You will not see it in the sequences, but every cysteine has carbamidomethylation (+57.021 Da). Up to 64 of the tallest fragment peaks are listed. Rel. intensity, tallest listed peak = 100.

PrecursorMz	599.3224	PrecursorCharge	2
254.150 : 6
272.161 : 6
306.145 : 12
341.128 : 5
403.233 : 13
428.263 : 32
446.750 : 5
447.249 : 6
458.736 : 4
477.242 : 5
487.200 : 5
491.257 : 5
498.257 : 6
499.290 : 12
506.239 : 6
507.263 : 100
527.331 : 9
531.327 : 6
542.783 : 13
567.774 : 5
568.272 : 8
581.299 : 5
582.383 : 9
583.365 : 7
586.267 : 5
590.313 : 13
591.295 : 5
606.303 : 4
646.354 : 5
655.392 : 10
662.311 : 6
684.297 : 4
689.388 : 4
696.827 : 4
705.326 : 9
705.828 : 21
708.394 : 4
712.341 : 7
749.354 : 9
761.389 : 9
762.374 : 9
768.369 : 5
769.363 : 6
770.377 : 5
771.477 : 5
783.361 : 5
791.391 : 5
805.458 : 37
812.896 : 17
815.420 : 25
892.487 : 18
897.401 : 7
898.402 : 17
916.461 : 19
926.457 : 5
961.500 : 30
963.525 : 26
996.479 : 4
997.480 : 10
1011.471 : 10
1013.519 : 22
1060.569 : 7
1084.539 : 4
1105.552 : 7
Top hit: IAPTCQVPGVR (firm)
Molecular formula: C51H88N16O15S
Error: -2.8 ppm
Matched intensity: 39%
Bond coverage: 7 of 10
From protein: Chemotaxis protein CheA (difE, Q1CXR4)
Position in protein: 374-384
Ion assignments: y4 at 428.26, y5 at 527.33, y6 at 655.39, y7 at 815.42, y8 at 916.46, y8(2+) at 458.74, y9 at 1013.52, y9(2+) at 507.26, y10(2+) at 542.78, b7 at 770.38, y9-NH3 at 996.48, y9-H2O(2+) at 498.26, prec-H2O(2+) at 590.31, internal VPG at 254.15, internal PTCQ at 487.20, internal PTCQV at 586.27
Another precursor seems to contribute: GITISTSHVEYQTSNR/3 at m/z 598.30, with b3 at 272.16, y4 at 477.24, y6 at 768.37, y7 at 897.40

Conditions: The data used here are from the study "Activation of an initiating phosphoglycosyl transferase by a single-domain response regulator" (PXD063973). The sample derives from Myxococcus xanthus DK 1622. Experimental condition: strain: DK1622 background; material: cells. Proteolytic enzyme: trypsin. MS instrument: Orbitrap Exploris 480 | fragmentation: HCD.